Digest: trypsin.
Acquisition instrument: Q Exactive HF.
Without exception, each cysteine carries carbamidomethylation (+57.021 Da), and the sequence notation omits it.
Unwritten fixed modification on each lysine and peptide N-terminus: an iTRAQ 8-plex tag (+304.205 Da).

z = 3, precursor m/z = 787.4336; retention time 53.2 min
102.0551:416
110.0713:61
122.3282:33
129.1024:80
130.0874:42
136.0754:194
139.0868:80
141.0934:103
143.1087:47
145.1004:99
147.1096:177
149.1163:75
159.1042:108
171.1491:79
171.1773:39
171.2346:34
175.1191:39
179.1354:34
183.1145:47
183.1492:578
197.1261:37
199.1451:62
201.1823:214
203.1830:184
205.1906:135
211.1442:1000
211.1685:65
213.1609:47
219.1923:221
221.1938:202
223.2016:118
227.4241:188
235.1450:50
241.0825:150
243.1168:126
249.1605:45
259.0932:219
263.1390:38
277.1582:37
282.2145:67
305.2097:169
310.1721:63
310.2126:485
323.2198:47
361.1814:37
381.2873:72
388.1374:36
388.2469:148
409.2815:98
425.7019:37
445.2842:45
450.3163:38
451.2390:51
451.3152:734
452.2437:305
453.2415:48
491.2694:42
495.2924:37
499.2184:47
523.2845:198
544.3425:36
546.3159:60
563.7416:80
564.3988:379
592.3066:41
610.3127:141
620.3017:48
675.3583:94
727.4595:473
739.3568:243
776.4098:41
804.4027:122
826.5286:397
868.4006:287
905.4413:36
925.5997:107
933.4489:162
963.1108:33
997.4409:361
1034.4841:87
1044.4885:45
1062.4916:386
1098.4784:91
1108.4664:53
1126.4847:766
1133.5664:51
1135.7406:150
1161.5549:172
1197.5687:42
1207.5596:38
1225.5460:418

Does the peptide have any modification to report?
Yes. On the peptide: oxidation on M1.

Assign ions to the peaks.
451.3152 -> y1 | 564.3988 -> y2 | 727.4595 -> y3 | 826.5286 -> y4 | 925.5997 -> y5 | 1135.7406 -> y7 | 452.2437 -> b1 | 523.2845 -> b2 | 610.3127 -> b3 | 739.3568 -> b4 | 868.4006 -> b5 | 997.4409 -> b6 | 1126.4847 -> b7 | 1225.5460 -> b8 | 546.3159 -> b3-CH4SO | 592.3066 -> b3-H2O | 675.3583 -> b4-CH4SO | 804.4027 -> b5-CH4SO | 1108.4664 -> b7-H2O | 1161.5549 -> b8-CH4SO | 495.2924 -> a2 | 310.2126 -> internal VPL | 409.2815 -> internal VPLV | 102.0551 -> immonium E | 136.0754 -> immonium Y | 305.2097 -> cleaved tag

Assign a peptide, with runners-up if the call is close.
M[+15.9949]ASEEEEVPLVVYLK
ID confidence: 99%

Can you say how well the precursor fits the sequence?
theoretical_mz=787.4342; error=-0.7 ppm.

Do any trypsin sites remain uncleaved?
Zero missed sites.

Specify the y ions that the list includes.
y1, y2, y3, y4, y5 and y7.